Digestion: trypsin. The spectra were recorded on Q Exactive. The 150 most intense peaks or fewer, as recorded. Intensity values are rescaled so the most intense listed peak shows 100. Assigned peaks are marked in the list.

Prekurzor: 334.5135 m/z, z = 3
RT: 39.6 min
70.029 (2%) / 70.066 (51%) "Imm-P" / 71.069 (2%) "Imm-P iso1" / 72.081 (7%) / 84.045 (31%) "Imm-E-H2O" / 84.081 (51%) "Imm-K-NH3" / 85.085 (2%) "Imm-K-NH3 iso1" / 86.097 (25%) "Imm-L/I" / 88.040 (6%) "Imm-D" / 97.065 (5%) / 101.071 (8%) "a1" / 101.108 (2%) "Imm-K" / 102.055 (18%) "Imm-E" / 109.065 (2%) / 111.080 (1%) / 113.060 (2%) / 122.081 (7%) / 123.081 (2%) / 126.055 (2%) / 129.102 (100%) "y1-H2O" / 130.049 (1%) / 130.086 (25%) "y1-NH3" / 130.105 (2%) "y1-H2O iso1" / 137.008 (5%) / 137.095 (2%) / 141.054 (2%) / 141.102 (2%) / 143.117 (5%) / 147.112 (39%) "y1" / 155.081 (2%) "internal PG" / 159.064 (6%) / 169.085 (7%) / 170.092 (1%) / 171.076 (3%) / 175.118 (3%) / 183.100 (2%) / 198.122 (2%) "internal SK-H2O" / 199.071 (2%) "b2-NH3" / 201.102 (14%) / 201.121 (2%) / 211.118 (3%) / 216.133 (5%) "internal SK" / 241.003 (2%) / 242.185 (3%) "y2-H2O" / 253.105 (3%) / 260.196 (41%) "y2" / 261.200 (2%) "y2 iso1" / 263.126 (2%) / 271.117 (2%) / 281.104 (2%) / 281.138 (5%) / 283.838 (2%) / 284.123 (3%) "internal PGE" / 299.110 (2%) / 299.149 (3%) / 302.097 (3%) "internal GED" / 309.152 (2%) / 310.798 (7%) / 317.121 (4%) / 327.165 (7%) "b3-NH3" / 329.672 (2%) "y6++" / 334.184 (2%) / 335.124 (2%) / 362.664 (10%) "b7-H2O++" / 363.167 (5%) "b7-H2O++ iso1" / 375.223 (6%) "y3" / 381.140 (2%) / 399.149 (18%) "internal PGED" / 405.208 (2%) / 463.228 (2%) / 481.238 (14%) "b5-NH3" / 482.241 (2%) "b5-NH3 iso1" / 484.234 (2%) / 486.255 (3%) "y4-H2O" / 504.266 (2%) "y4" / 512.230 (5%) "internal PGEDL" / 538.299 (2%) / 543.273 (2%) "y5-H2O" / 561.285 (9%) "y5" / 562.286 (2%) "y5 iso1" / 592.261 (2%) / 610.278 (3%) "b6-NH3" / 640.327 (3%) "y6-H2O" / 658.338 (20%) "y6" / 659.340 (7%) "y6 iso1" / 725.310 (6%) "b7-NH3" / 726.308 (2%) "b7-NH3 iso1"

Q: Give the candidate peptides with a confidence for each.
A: {"QSKPGEDLK": "confident"}

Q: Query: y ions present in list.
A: y1, y2, y3, y4, y5 and y6.

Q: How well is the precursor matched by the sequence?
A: Compared with the calculated m/z (334.5136), the error amounts to -0.3 ppm.

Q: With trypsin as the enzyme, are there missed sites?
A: Missed sites: 0.